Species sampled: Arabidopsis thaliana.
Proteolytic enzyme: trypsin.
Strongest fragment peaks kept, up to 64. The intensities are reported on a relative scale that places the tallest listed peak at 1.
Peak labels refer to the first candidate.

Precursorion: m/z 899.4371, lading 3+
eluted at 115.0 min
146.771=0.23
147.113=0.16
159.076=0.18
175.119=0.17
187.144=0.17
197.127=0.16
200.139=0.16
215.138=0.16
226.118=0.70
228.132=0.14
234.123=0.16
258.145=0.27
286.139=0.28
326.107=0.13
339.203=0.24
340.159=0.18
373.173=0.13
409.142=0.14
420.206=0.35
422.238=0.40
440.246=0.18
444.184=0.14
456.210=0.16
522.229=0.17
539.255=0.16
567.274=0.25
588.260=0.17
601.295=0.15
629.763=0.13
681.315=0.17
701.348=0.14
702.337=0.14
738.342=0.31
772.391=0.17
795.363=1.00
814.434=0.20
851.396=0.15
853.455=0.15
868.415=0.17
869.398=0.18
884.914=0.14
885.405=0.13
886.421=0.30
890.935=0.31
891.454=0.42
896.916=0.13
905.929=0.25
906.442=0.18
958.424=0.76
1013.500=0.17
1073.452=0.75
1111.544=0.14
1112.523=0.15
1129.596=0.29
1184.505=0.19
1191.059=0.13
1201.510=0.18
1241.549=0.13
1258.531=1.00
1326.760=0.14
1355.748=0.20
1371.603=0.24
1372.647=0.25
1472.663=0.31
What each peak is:
y_1	147.113
int(LT-CO)	187.144
int(LT-H2O)	197.127
int(NL-CO)	200.139
int(LT)	215.138
int(PQ)	226.118
int(NL)	228.132
a_3	258.145
b_3	286.139
int(PQL)	339.203
int(NPQ)	340.159
b_4	373.173
y_3	420.206
b_5-H2O	456.210
y_4	567.274
b_6	588.260
y_11^2	629.763
y_5	681.315
b_7	701.348
y_6	738.342
b_8	772.391
y_7	795.363
b_9-H2O	868.415
b_9-NH3	869.398
b_9	886.421
y_16-H2O^2	896.916
y_16^2	905.929
y_8	958.424
y_9	1073.452
b_11	1111.544
y_10-NH3	1184.505
y_10	1201.510
y_11	1258.531
y_12	1371.603
y_13	1472.663
Possible sequences:
1) DGISTNLANPQLTLGQDYGGNFSE[Carbamidomethyl]K, 35%
Measured neutral mass: 2695.289 Da